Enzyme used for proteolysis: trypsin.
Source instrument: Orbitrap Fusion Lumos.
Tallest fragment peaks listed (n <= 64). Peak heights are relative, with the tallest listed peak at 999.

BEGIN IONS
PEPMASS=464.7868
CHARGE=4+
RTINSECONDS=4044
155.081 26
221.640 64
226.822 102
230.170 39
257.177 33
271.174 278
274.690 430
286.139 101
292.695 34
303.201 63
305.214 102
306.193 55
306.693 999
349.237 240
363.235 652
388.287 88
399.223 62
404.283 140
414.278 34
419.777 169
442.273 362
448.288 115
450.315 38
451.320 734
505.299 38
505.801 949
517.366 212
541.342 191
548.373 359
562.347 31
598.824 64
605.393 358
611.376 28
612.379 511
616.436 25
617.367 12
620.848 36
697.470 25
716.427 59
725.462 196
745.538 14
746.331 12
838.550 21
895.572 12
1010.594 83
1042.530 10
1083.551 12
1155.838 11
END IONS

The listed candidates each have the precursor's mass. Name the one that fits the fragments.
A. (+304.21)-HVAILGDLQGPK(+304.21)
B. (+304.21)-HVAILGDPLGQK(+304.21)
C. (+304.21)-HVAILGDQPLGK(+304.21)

(+304.21)-HVAILGDLQGPK(+304.21), option A. Matched b and y ion counts: 20 for A, 15 for B and 15 for C.

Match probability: 99%
Peaks accounted for: 155.081: internal GP, 221.640: b1 2+, 271.174: b2 2+, 274.690: y2 2+, 286.139: internal LGD, 303.201: y3 2+, 305.214: intact tag, 306.693: b3 2+, 363.235: b4 2+, 399.223: internal ILGD, 414.278: a1, 419.777: b5 2+, 442.273: b1, 448.288: b6 2+, 451.320: y1, 505.801: b7 2+, 541.342: b2, 548.373: y2, 562.347: b8 2+, 605.393: y3, 612.379: b3, 617.367: b9-H2O 2+, 697.470: a4, 716.427: y4-NH3, 725.462: b4, 838.550: b5, 895.572: b6, 1010.594: b7